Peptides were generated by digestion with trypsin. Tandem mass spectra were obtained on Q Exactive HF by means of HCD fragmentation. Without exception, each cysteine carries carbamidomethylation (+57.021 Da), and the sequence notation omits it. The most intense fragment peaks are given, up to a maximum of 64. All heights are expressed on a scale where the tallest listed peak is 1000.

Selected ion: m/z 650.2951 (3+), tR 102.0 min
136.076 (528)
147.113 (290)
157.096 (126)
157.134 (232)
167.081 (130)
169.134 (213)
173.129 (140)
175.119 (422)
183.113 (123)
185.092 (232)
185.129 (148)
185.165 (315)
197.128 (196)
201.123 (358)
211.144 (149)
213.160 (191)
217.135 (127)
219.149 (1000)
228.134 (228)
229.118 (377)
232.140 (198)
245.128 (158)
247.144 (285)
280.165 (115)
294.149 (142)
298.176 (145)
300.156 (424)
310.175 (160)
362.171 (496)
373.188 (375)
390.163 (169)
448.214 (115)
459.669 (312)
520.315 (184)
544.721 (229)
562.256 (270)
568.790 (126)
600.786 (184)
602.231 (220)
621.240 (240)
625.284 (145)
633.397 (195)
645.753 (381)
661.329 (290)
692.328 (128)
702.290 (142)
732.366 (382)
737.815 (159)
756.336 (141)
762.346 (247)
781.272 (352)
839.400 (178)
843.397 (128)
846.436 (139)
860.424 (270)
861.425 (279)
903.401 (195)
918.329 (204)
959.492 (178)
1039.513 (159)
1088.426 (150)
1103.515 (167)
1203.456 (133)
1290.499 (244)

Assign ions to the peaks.
- 175.12: y1 +R
- 621.24: y6
- 781.27: y7 +C
- 918.33: y8 +H
- 459.67: y8++
- 1088.43: y10 +GL
- 544.72: y10++
- 1203.46: y11 +N(deam)
- 602.23: y11++
- 1290.50: y12 +S
- 645.75: y12++
- 702.29: y13++ +I
- 737.82: y14++ +A
- 247.14: b2 +FV
- 362.17: b3 +D
- 861.43: b8
- 219.15: a2
- 300.16: internal DLA

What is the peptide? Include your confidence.
FVDLAISN(deam)GLHCGGCGDR, 0.99

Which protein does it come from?
Probable 4-aminobutyrate aminotransferase, mitochondrial (gta-1, Q21217, Caenorhabditis elegans), residues 437 to 454.

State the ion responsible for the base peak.
That's a2 at m/z 219.149, in other words the first 2 residues (FV), charge 1+, minus CO.